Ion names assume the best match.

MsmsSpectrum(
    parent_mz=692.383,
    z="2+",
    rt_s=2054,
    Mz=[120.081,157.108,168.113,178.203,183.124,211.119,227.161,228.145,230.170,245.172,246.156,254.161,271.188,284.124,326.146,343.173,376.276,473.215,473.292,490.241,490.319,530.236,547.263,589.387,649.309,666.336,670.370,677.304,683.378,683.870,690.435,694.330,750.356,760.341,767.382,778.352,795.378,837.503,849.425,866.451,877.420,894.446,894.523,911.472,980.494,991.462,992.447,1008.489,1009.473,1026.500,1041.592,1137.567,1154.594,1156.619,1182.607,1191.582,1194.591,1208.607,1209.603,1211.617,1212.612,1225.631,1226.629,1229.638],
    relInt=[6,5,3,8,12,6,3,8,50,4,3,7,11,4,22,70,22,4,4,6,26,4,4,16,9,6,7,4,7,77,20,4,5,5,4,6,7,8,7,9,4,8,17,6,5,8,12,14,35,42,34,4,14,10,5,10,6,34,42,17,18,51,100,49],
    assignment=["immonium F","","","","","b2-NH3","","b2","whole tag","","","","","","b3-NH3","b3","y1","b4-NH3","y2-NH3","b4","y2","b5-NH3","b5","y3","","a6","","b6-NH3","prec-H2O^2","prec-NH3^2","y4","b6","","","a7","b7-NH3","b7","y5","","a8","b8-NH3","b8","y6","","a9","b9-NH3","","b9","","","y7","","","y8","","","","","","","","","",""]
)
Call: RADFGFTVNK[TMT6plex] [99%]
Theoretical neutral mass: 1382.7509 Da; Explained intensity: 48%; Backbone bonds with an ion: 8 of 9; Source protein: Sarcosine dehydrogenase, mitochondrial (Sardh, Q99LB7); Residues: 855-864; Observed mass: 1382.751 Da

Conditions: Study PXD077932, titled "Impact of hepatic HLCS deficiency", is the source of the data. The origin of the sample is Mus musculus. Experimental condition: run type: fraction series; material: liver; genotype: Hlcs floxed; time: 24 h fasted; tmt mix: eGFP-injected control and iCre-injected Hlcs liver knockout; fraction: 2. The enzyme used for digestion was trypsin. The instrument in this experiment was Orbitrap Fusion Lumos; ions were fragmented by HCD.